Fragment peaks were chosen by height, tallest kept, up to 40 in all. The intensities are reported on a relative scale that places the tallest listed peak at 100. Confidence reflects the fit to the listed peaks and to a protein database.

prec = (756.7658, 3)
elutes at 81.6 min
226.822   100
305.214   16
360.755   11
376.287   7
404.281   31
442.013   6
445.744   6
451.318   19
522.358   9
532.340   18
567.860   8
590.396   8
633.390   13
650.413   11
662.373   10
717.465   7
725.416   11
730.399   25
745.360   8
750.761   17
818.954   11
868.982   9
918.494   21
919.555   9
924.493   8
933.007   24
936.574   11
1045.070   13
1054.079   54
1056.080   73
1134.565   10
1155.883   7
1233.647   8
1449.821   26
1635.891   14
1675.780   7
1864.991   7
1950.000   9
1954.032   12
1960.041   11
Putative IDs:
1. (tmtpro)-VQTWGEEVVSEIRK(tmtpro) - 99%
Mods: a TMTpro tag on the N-terminus and a TMTpro tag on K14; Elemental formula: C89[13C]14H168N22[15N]4O30; Calculated mass: 2267.2771 Da; Precursor error: -0.7 ppm; Intensity explained: 42%; Backbone bonds with an ion: 9 of 13; From protein: Protein translocase subunit SecE (secE, Q6MJ01); Position in protein: 69-82; Taxon: Bdellovibrio bacteriovorus; Precursor neutral mass: 2267.276 Da; Residues whose order the peaks leave open: G5-E7, S10-E11, I12-R13
Peak identities: 451.32 (y1), 360.76 (y3++), 936.57 (y5), 567.86 (y7++), 1449.82 (y10), 725.42 (y10++), 1635.89 (y11), 868.98 (y12++), 1864.99 (y13), 933.01 (y13++), 404.28 (b1), 532.34 (b2), 633.39 (b3), 1134.57 (b7), 1233.65 (b8), 590.40 (y2-NH3), 919.56 (y5-NH3), 924.49 (y13-NH3++), 376.29 (a1), 750.76 (parent-H2O+++), 305.21 (tag ion)

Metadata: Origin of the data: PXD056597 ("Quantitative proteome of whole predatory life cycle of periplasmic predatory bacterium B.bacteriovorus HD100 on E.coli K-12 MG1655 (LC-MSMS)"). organism=Bdellovibrio bacteriovorus HD100. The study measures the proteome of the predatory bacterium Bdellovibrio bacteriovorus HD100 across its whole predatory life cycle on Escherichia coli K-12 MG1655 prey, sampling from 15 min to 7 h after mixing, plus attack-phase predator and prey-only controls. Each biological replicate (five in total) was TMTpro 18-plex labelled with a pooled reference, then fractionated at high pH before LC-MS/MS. Sample details: strain: HD100 and K-12 MG1655; material: cell pellet; genotype: wild type; medium: Ca/HEPES buffer. Proteolysis was carried out with trypsin. MS/MS acquired on Orbitrap Fusion Lumos.